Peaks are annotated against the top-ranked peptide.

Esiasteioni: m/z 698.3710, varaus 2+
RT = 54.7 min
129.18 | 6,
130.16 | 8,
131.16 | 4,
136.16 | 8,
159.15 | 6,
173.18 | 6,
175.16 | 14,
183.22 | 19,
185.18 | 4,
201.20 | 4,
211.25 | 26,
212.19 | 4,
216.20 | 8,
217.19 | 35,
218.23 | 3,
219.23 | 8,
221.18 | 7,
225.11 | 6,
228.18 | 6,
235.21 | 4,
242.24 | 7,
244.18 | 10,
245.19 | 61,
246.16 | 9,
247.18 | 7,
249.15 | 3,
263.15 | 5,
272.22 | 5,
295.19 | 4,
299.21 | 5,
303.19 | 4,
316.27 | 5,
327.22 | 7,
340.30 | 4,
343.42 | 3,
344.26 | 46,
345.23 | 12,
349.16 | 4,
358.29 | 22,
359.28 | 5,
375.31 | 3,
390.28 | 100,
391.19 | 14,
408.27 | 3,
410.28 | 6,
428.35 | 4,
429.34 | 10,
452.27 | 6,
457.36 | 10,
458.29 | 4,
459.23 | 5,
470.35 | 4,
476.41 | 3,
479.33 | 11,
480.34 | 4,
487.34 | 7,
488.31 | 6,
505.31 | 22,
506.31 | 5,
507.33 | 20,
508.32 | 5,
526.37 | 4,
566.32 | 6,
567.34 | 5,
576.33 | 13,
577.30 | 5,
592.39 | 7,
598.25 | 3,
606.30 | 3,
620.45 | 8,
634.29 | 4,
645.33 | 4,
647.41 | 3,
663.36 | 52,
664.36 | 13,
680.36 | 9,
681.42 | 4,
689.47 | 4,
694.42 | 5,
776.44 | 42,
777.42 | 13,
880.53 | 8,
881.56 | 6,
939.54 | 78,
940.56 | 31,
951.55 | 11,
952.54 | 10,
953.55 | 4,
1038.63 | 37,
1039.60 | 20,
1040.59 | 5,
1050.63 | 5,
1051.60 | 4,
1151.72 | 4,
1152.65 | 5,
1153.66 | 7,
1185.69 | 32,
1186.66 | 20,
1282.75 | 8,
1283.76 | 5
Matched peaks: y1 +R at 175.16 | y3 +GA at 303.19 | y4 +S at 390.28 | y5 +N(deam) at 505.31 | y6 +A at 576.33 | y7 +S at 663.36 | y8 +I at 776.44 | y9 +Y at 939.54 | y10 +V at 1038.63 | y11 +F at 1185.69 | y12 +P at 1282.75 | b2 +IP at 211.25 | b3 +F at 358.29 | b4 +V at 457.36 | b5 +Y at 620.45 | y2-H2O at 228.18 | y5-H2O at 487.34 | y7-H2O at 645.33 | b3-H2O at 340.30 | a2 at 183.22 | a4 at 429.34 | a5 at 592.39 | precursor-H2O^2 at 689.47 | immonium Y at 136.16 | b3 iso1 at 359.28 | y4 iso1 at 391.19 | b4 iso1 at 458.29 | y5 iso1 at 506.31 | y6 iso1 at 577.30 | y7 iso1 at 664.36 | y8 iso1 at 777.42 | y9 iso1 at 940.56 | y10 iso1 at 1039.60 | y11 iso1 at 1186.66 | y12 iso1 at 1283.76
Possible peptides:
* IPFVYISAN(deam)SGAR [95%]
PTMs: deamidation on N9
Molecular formula: C64H98N16O19
Mass error: +5.8 ppm
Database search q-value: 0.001
Protein: Acetyl-CoA carboxylase, putative (Tb08.10K10.720, Q57YR7)
Position in protein: 1559-1571
Order taken from the database: G11-A12

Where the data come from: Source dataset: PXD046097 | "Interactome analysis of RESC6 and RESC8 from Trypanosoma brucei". This one is from Trypanosoma brucei. Biotin labelling (100 µM, 20 min), mitochondrial isolation, streptavidin bead pulldown, SDS-aided on-bead precipitation and trypsin digestion; nano-LC on a 65 cm CSH C18 column, Orbitrap Fusion Lumos, DDA with HCD and ion trap MS2. Peptides were produced with trypsin as the protease. The fragmentation method was HCD, and the measurements were made on Orbitrap Fusion Lumos. Fragment tolerance: 0.5 m/z.